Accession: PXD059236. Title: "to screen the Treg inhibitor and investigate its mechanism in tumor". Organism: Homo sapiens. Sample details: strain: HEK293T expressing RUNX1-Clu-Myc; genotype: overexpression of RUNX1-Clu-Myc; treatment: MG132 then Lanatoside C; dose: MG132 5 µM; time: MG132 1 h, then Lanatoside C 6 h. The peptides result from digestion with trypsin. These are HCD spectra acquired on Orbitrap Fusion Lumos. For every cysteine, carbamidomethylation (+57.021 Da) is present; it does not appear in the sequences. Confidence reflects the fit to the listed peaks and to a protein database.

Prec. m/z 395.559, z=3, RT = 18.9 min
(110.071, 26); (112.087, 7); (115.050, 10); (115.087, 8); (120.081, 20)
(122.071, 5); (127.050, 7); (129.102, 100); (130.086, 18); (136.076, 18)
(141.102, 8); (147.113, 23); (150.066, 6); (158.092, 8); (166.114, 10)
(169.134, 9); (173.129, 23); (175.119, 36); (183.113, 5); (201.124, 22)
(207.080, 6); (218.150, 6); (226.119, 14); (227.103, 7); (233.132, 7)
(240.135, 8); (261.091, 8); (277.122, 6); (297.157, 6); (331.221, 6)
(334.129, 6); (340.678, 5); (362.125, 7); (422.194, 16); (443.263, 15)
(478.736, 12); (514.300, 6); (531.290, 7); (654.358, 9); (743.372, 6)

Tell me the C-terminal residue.
Lysine, i.e. K.

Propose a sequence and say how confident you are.
LSLKNDAPQAK
Confidence in the match: near certain, 99%

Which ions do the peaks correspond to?
129.102 -> y1-H2O, 130.086 -> y1-NH3, 147.113 -> y1, 173.129 -> a2, 183.113 -> b2-H2O, 201.124 -> b2, 218.150 -> y2, 297.157 -> internal APQ, 443.263 -> y4, 514.300 -> y5, 743.372 -> y7

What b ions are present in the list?
b2.

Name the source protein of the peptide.
Zinc finger CCHC domain-containing protein 9 (ZCCHC9, Q8N567), residues 47 to 57.